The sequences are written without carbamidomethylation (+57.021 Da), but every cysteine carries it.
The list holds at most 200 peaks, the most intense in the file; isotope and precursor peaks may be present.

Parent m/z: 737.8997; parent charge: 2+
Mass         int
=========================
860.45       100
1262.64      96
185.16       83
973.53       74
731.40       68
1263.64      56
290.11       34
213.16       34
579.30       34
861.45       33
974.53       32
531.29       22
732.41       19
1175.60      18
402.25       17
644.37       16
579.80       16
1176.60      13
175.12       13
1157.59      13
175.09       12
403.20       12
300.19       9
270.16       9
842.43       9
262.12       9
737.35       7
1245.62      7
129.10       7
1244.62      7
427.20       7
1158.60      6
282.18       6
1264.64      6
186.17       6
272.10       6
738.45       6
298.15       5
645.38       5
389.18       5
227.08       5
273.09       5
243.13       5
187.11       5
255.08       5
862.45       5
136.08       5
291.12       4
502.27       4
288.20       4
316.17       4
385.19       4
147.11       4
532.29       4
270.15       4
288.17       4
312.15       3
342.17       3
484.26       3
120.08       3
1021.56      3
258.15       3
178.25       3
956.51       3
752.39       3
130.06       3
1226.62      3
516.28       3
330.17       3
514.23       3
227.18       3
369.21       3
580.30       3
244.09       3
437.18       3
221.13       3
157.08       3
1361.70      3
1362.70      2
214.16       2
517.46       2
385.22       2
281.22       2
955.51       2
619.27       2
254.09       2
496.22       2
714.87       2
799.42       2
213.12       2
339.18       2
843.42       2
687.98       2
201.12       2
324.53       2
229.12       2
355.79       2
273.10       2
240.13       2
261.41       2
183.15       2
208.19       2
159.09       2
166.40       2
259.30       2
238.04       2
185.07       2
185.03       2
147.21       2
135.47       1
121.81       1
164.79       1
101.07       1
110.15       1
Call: LVSW[Oxidation]LESIENLR - highly likely
Mods: oxidation on W4 | Elemental formula: C66H107N17O21 | Mass error: +1.4 ppm | Cleavages seen: 11 of 11 | Precursor neutral mass: 1473.785 Da
Fragment assignments: 159.09 (immonium W), 175.12 (y1), 185.16 (a2), 186.17 (a2 isotope), 187.11 (internal VS), 201.12 (internal SI), 213.16 (b2), 214.16 (b2 isotope), 243.13 (internal LE), 244.09 (internal EN), 262.12 (internal SW[Oxidation]-CO), 272.10 (internal SW[Oxidation]-H2O), 273.10 (internal SW[Oxidation]-H2O isotope), 282.18 (b3-H2O), 288.17 (internal W[Oxidation]L-CO), 288.20 (y2), 290.11 (internal SW[Oxidation]), 291.12 (internal SW[Oxidation] isotope), 300.19 (b3), 312.15 (internal LES-H2O), 316.17 (internal W[Oxidation]L), 330.17 (internal LES), 385.19 (internal SW[Oxidation]L-H2O), 385.22 (y3-NH3), 389.18 (internal VSW[Oxidation]), 402.25 (y3), 403.20 (internal SW[Oxidation]L), 484.26 (b4-H2O), 502.27 (b4), 531.29 (y4), 532.29 (y4 isotope), 579.30 (y9-H2O++), 579.80 (y9-H2O++ isotope), 580.30 (y9-H2O++ 2nd isotope), 644.37 (y5), 645.38 (y5 isotope), 731.40 (y6), 732.41 (y6 isotope), 842.43 (y7-H2O), 843.42 (y7-NH3), 860.45 (y7), 861.45 (y7 isotope), 862.45 (y7 2nd isotope), 955.51 (y8-H2O), 956.51 (y8-NH3), 973.53 (y8), 974.53 (y8 isotope), 1157.59 (y9-H2O), 1158.60 (y9-H2O isotope), 1175.60 (y9), 1176.60 (y9 isotope), 1244.62 (y10-H2O), 1245.62 (y10-NH3), 1262.64 (y10), 1263.64 (y10 isotope), 1264.64 (y10 2nd isotope), 1361.70 (y11), 1362.70 (y11 isotope)

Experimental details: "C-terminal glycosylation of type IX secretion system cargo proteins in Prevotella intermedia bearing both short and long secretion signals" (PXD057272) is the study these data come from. The sample was taken from Prevotella intermedia ATCC 25611 = DSM 20706. Sample details: strain: ATCC 25611; medium: brain-heart infusion and tryptic soy broth with hemin, vitamin K and cysteine; time: 24 h growth. Digestion of the proteins employed trypsin. The mass spectrometer was Orbitrap Fusion Lumos.